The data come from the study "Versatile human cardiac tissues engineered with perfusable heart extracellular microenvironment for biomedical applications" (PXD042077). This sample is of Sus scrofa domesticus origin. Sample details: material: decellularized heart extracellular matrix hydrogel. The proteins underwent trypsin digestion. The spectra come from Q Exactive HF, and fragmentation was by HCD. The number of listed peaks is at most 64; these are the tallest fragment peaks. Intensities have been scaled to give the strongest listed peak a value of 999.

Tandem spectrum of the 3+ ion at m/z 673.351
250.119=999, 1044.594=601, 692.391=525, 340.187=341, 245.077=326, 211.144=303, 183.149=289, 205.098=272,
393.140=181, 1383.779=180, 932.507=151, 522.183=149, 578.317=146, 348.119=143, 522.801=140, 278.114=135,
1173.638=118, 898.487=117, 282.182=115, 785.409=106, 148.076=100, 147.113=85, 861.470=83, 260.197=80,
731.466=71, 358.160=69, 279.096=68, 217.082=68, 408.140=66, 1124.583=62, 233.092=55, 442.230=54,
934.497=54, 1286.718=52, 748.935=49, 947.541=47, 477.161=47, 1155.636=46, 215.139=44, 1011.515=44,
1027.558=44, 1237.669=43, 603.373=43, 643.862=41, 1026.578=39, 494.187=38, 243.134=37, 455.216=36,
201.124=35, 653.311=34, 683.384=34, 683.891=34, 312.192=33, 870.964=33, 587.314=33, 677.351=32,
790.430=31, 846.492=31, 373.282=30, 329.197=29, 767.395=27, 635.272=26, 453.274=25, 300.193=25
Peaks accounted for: 147.113 = y1, 260.197 = y2, 373.282 = y3, 603.373 = y5, 731.466 = y6, 846.492 = y7, 947.541 = y8, 1044.594 = y9, 522.801 = y9^2, 1173.638 = y10, 1286.718 = y11, 643.862 = y11^2, 1383.779 = y12, 692.391 = y12^2, 748.935 = y13^2, 870.964 = y15^2, 278.114 = b2, 393.140 = b3, 522.183 = b4, 635.272 = b5, 1026.578 = y9-H2O, 1027.558 = y9-NH3, 1155.636 = y10-H2O, 578.317 = y10-H2O^2, 683.384 = y12-H2O^2, 250.119 = a2, 494.187 = a4, 183.149 = int(IP-CO), 211.144 = int(IP), 215.139 = int(EI-CO), 217.082 = int(TD), 243.134 = int(EI), 245.077 = int(DE), 279.096 = int(YD), 340.187 = int(EIP), 358.160 = int(DEI), 408.140 = int(YDE), 442.230 = int(PTDK), 453.274 = int(EIPL), 455.216 = int(DEIP), 653.311 = int(PLEPTD), 683.891 = y12-H2O^2 M+1
Possible peptides:
* (+57.02)-GYDEIPLEPTDKTEILK (confidence 70%)
Neutral mass: 2017.031 Da